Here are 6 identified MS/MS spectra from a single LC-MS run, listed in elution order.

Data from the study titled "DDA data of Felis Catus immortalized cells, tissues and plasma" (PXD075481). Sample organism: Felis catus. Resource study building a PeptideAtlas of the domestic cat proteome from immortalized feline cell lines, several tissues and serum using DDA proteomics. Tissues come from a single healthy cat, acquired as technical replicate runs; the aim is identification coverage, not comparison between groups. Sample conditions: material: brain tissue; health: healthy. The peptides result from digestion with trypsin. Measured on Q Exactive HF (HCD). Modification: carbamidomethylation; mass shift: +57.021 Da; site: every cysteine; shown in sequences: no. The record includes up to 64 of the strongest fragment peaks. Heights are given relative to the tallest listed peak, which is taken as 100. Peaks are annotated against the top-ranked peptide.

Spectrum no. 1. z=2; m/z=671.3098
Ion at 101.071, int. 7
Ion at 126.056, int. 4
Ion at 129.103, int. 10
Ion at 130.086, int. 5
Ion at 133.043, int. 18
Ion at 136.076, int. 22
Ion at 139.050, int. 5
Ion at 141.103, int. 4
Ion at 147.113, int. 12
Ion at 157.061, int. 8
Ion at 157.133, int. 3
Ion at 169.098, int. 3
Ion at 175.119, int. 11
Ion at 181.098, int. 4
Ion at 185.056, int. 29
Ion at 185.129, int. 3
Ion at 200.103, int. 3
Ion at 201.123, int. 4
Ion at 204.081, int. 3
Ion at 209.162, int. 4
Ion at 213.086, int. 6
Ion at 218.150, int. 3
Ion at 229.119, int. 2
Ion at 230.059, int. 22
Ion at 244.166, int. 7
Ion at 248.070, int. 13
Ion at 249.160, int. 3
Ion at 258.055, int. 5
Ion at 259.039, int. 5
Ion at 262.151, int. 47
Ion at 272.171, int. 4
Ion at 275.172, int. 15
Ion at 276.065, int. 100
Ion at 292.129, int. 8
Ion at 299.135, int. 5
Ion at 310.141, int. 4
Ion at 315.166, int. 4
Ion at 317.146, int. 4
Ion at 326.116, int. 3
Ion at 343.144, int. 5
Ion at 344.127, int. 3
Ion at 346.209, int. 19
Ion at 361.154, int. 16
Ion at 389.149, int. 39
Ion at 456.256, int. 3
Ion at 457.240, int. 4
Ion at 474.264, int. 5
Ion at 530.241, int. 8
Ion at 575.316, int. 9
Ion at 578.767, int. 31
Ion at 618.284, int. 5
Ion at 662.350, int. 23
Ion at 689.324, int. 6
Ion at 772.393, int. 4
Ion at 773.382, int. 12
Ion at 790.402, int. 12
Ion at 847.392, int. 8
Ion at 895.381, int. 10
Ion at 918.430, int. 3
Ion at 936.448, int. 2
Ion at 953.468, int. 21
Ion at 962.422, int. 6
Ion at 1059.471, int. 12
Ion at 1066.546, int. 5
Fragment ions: y1 +K (147.113), y2 +A (218.150), y3 +G (275.172), y4 +A (346.209), y5 +Q (474.264), y6 +T (575.316), y7 +S (662.350), y8 +Q (790.402), y9 +Y (953.468), y10 +I (1066.546), b2 +CD (276.065), b3 +I (389.149), y1-H2O (129.103), y1-NH3 (130.086), y2-NH3 (201.123), y5-NH3 (457.240), y8-H2O (772.393), y8-NH3 (773.382), y9-NH3 (936.448), b2-H2O (258.055), a1 (133.043), a2 (248.070), a3 (361.154), int. QA (200.103), int. DI (229.119), int. YQ (292.129), int. QST-H2O (299.135), int. QST (317.146), immonium Q (101.071), immonium Y (136.076)
Top hit: CDIYQSTQAGAK 99%
PTMs: only the fixed ones; Calculated monoisotopic mass: 1340.6031 Da; Cleavages seen: 10 of 11; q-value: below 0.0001; Species: Felis catus

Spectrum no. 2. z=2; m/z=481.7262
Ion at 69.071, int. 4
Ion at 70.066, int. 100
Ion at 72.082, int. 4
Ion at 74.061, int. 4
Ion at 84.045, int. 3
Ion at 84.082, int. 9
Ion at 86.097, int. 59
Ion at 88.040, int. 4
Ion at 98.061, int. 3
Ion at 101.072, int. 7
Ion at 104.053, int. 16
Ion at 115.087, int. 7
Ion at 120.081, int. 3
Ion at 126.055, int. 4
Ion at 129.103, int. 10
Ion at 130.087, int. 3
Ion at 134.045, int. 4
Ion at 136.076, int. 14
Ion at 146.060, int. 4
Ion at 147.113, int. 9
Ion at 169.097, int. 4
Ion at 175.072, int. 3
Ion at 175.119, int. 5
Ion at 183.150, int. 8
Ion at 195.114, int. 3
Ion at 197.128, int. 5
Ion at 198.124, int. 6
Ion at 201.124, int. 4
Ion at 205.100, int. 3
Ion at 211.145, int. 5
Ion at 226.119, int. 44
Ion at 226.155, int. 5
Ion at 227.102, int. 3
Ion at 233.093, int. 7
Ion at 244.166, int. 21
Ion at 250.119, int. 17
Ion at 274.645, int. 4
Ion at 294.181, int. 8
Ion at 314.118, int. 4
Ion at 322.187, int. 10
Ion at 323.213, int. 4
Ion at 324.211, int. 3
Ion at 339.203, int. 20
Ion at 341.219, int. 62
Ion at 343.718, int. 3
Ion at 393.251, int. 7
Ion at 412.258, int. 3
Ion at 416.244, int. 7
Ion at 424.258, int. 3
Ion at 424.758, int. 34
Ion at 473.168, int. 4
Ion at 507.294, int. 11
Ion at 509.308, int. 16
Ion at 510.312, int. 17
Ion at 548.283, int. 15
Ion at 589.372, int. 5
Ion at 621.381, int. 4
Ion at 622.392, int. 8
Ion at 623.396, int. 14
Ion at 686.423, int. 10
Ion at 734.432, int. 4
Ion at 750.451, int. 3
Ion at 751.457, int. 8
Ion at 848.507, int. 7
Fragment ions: y1 +R (175.119), y2 +F (322.187), y4 +PE (548.283), y4++ (274.645), b3 +[Gln->pyro-Glu]-QAM (314.118), a1 (84.045), immonium P (70.066), immonium T (74.061), immonium Q (101.072), immonium M (104.053), immonium F (120.081)
Top hit: [Gln->pyro-Glu]-QAMTPEFR 95%
PTMs: cyclisation to pyroglutamate on the N-terminus; Calculated monoisotopic mass: 961.4328 Da; Cleavages seen: 4 of 7; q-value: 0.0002; Species: Felis catus
Probable co-eluting peptide: IPQLPAPPK/2 at m/z 480.80, with y1 (147.113), b2 (211.145), y2 (244.166), b3 (339.203), y3 (341.219), y4 (412.258), y5 (509.308), y6 (622.392), y7 (750.451)

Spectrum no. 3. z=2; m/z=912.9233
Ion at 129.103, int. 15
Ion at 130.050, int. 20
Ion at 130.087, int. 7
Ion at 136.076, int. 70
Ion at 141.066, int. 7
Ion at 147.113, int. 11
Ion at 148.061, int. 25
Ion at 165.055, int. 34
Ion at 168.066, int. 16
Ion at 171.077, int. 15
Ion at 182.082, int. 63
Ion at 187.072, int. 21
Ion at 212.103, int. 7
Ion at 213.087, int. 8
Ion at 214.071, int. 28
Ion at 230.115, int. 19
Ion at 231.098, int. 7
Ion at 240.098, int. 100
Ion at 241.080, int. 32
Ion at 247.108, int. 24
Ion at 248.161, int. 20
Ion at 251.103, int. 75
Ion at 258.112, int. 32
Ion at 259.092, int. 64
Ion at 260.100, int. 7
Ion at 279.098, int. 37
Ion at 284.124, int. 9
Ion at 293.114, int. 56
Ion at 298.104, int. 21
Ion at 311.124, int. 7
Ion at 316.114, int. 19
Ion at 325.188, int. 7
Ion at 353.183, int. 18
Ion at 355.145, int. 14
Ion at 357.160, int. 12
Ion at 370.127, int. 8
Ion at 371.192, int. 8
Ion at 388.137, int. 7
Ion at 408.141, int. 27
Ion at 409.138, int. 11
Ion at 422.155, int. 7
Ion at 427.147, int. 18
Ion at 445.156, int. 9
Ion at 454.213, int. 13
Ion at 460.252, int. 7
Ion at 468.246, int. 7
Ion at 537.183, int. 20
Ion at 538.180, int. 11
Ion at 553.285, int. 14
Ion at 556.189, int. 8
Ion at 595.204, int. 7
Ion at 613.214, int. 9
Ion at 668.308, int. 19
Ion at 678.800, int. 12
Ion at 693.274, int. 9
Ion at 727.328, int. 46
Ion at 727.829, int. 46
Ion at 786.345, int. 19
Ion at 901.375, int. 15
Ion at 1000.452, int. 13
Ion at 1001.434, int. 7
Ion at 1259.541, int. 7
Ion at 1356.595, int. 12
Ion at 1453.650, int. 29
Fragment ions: y1 +K (147.113), y2 +T (248.161), y4 +GY (468.246), y7 +CGT (786.345), y8 +D (901.375), y11 +CVV (1259.541), y1-H2O (129.103), y1-NH3 (130.087), immonium Y (136.076)
Top hit: AGRLPACVVDCGTGYTK 90%
PTMs: only the fixed ones; Calculated monoisotopic mass: 1823.8658 Da; Cleavages seen: 6 of 16; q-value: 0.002; Species: Felis catus

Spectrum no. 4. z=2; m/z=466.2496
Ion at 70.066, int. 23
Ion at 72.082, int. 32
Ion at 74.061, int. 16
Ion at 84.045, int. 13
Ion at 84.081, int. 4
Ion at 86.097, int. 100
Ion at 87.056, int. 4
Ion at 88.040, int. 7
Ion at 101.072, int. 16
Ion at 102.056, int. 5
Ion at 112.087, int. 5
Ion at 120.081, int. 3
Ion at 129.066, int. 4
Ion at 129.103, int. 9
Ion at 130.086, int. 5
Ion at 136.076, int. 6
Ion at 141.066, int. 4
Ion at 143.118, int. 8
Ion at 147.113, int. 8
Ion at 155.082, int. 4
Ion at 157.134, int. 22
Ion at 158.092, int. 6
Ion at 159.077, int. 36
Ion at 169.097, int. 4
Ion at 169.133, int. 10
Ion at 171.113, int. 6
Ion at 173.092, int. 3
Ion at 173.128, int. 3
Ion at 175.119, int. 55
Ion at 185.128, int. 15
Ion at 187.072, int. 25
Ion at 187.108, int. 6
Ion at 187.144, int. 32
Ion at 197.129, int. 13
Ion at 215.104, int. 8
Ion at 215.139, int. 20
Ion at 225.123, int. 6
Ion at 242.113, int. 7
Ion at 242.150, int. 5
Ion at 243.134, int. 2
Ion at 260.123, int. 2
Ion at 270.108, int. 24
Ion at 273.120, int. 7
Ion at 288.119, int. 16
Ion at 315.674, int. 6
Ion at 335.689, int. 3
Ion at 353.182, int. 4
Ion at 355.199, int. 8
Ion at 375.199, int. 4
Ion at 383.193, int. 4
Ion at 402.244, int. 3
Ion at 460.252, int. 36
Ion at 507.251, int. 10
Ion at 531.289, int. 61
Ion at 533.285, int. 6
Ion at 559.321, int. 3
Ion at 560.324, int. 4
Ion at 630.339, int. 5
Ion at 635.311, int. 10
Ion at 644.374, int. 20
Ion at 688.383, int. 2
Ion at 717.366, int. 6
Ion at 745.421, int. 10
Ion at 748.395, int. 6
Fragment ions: y1 +R (175.119), y4 +GLD (460.252), y5 +A (531.289), y6 +L (644.374), y7 +T (745.421), b2 +DA (187.072), b3 +T (288.119), y1-NH3 (158.092), y2-NH3 (273.120), b3-H2O (270.108), b4-H2O (383.193), a1 (88.040), a2 (159.077), a3 (260.123), int. AG-CO (101.072), int. AG (129.066), int. GL-CO (143.118), int. AT-H2O (155.082), int. LA-CO (157.134), int. GL (171.113), int. AT (173.092), int. LA (185.128), int. TL-CO (187.144), int. TL-H2O (197.129), int. TL (215.139), int. LAG (242.150), immonium T (74.061), immonium L/I (86.097), immonium R-NH3 (112.087)
Top hit: DATLAGLDR 99%
PTMs: none; Calculated monoisotopic mass: 930.4771 Da; Cleavages seen: 5 of 8; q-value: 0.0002; Species: Felis catus

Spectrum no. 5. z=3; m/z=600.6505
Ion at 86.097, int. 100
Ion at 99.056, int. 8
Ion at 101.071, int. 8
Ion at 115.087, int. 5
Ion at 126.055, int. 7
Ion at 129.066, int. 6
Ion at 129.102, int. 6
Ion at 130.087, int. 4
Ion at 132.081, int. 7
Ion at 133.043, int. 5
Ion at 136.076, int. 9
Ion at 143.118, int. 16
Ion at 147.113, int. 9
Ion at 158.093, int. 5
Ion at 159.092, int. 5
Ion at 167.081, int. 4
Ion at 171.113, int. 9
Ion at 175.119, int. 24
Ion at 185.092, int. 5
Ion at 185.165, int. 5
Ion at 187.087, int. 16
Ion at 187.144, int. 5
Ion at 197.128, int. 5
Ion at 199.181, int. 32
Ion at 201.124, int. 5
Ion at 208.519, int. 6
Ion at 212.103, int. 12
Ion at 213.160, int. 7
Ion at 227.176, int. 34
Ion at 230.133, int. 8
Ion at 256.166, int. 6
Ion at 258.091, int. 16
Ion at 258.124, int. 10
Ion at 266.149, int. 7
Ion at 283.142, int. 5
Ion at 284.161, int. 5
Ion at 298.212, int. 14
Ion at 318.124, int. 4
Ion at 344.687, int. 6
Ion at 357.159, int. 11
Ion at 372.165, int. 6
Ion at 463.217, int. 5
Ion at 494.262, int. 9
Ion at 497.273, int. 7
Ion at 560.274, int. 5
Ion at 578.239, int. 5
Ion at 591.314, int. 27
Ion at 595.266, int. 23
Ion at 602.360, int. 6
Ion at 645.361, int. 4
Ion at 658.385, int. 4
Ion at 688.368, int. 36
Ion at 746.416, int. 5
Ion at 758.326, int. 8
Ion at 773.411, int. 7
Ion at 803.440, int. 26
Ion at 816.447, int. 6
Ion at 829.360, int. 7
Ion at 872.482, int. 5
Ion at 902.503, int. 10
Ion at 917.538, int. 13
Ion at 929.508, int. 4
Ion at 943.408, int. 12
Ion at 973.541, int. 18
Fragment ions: y1 +K (147.113), y4 +PSY (494.262), y5 +P (591.314), y6 +P (688.368), y6++ (344.687), y9 +LGA (929.508), b2 +GA (129.066), y1-H2O (129.102), y1-NH3 (130.087), b3-H2O (212.103), b4-H2O (283.142), b6-H2O (497.273), a2 (101.071), int. APP (266.149), int. PCV (357.159), immonium L/I (86.097), immonium C(cam) (133.043), immonium Y (136.076)
Top hit: GATATLPCVLGAPPPSYK 90%
PTMs: only the fixed ones; Calculated monoisotopic mass: 1798.9288 Da; Cleavages seen: 6 of 17; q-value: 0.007; Species: Felis catus

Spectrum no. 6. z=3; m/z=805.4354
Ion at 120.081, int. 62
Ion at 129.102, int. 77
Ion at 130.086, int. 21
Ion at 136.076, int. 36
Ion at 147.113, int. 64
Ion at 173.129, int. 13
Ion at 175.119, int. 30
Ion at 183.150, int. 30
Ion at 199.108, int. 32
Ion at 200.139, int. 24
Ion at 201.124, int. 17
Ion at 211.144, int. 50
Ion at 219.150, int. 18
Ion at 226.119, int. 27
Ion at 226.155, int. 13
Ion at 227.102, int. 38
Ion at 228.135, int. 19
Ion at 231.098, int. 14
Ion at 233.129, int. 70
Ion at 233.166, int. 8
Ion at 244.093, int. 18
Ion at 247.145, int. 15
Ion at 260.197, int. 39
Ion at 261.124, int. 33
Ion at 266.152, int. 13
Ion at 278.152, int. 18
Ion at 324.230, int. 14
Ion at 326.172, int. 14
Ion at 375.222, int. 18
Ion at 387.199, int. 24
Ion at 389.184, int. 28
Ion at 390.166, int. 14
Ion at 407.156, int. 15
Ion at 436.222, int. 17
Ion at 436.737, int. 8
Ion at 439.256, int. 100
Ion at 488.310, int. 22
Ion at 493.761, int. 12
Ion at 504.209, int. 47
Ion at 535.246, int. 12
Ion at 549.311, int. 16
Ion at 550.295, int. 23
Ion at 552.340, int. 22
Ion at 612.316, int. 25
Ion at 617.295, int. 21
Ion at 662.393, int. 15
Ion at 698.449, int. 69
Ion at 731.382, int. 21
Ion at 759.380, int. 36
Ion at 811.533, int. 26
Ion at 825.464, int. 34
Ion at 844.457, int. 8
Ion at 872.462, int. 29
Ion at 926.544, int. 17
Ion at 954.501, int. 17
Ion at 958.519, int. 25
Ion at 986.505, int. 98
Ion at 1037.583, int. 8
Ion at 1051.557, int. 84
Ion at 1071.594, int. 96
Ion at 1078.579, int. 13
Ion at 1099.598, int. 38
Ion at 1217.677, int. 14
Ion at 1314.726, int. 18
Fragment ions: y1 +K (147.113), y2 +M (278.152), y4 +SA (436.222), y5 +I (549.311), y6 +L (662.393), y10 (1078.579), y1-H2O (129.102), y1-NH3 (130.086), y2-NH3 (261.124), y5-H2O++ (266.152)
Top hit: LGTAAASPPAGETVISVTELISAMK 90%
PTMs: none; Calculated monoisotopic mass: 2413.2774 Da; Cleavages seen: 6 of 24; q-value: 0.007; Species: Felis catus